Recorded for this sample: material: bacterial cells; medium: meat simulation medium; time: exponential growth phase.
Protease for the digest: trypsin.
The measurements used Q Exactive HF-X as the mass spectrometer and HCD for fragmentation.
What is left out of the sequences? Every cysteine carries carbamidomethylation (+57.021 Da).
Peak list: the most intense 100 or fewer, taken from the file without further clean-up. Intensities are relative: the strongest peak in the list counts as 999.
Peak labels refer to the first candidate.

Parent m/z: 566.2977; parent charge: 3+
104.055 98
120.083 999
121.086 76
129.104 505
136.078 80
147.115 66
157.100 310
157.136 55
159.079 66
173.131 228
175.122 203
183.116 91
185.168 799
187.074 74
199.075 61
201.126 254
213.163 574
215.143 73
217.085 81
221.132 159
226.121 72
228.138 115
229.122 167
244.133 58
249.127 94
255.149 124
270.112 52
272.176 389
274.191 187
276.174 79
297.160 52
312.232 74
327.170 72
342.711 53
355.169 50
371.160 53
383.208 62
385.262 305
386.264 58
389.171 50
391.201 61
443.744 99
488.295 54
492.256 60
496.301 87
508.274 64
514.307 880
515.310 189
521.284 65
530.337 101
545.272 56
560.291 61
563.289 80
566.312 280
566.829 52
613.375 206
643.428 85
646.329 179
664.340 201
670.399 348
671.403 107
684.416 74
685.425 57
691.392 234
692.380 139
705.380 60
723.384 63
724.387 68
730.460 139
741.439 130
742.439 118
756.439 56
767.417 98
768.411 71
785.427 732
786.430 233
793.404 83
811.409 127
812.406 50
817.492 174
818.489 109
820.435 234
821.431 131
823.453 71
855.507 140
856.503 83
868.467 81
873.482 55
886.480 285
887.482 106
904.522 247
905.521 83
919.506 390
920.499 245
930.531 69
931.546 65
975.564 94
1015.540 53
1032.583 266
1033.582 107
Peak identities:
ion	m/z
Imm-F	120.08
y4	514.31
y7	785.43
y2	272.18
y6	670.40
y3	385.26
y8	886.48
y7 isotope	786.43
y5	613.38
y1	175.12
b6	664.34
y4 isotope	515.31
b6-H2O	646.33
b7	811.41
y2-NH3	255.15
y6 isotope	671.40
y8 isotope	887.48
y8²⁺	443.74
y7-H2O	767.42
y4-H2O	496.30
b7-H2O	793.40
y8-H2O	868.47
b5	563.29
b2	276.17
Imm-F isotope	121.09
y9-H2O²⁺	508.27
b3	391.20
parent-H2O³⁺	560.29
b4	492.26
y3 isotope	386.26
y9-H2O	1015.54
int(DTAT)	389.17
b7 isotope	812.41
Top hit: FKDTATFTN[+0.9840]GVEIPR
Match confidence: firm
Competing matches: none found
Observed mass: 1695.871 Da
Residues whose order the peaks leave open: F1-K2